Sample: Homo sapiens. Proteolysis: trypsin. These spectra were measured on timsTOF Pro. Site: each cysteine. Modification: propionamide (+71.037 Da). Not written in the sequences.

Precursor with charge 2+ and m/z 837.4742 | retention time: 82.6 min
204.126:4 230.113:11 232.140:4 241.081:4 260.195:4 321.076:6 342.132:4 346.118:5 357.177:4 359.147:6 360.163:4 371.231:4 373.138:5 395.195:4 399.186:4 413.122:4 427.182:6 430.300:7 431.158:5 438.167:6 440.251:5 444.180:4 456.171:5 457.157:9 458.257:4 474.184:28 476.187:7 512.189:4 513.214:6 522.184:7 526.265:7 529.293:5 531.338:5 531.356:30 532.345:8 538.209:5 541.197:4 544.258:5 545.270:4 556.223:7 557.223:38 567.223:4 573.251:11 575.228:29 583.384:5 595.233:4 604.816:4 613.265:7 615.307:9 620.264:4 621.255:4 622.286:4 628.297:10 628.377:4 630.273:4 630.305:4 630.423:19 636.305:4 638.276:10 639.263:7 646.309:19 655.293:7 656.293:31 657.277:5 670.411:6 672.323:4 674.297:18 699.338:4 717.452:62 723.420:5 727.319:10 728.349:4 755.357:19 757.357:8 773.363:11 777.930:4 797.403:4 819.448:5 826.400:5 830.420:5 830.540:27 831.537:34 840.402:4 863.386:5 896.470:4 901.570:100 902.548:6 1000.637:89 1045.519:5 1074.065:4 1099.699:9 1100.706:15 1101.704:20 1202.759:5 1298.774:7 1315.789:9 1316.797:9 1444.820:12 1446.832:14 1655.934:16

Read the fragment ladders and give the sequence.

The precursor sits at m/z 837.4742 with charge 2+, so the neutral mass is 1672.934 Da.

y series, read from the C-terminus, starting from water plus a proton (19.018):
y2 260.195: +241.177 = tentatively K + L/I, order unknown
y4 430.300: +170.105 = tentatively A + V, or G + L/I, order unknown
y5 531.356: +101.056 = T
y6 630.423: +99.067 = V
y7 717.452: +87.029 = S
y8 830.540: +113.088 = L/I
y9 901.570: +71.030 = A
y10 1000.637: +99.067 = V
y11 1099.699: +99.062 = V
y13 1315.789: +216.090 = tentatively D + T, or E + S, order unknown
y14 1444.820: +129.031 = E
Gap between the last y ion and the whole peptide (MH+): 229.12 = tentatively Q + T, order unknown

Stepping through the b ions from the N-terminus, beginning from a proton (1.007):
b2 230.113: +229.106 = tentatively Q + T, order unknown
b4 474.184: +244.071 = tentatively D + E, or M(+15.99) + P, order unknown
b5 575.228: +101.044 = T
b6 674.297: +99.069 = V
b7 773.363: +99.066 = V

Joining the ladders at b 474.184 and y 1315.789: 115.02 = D

What the steps support is [229.106]EDTVVALSVT[170.105][241.177]; they leave the rest open. Each L may be isoleucine.

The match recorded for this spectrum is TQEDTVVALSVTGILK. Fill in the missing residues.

229.106: TQ, 229.106 by calculation
170.105: GI, 170.106 by calculation
241.177: LK, 241.179 by calculation
Whole peptide: calculated 1672.925 Da, measured 1672.934.

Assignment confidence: high
Marked peaks:
- y9, 901.570
- y10, 1000.637
- y7, 717.452
- b5-18, 557.223
- b6-18, 656.293
- y5, 531.356
- b5, 575.228
- b4, 474.184
- y8, 830.540
- b7-18, 755.357
- y6, 630.423
- b6, 674.297
- y14, 1444.820
- b2, 230.113
- b7, 773.363
- y11, 1099.699
- y13 iso1, 1316.797
- b4-17, 457.157
- y13, 1315.789
- y4, 430.300
- y13-17, 1298.774
- b6-17, 657.277
- b4-18, 456.171
- b8-18, 826.400
- y15-18(2+), 777.930
- int(TVVA), 371.231
- b3-17, 342.132
- y2, 260.195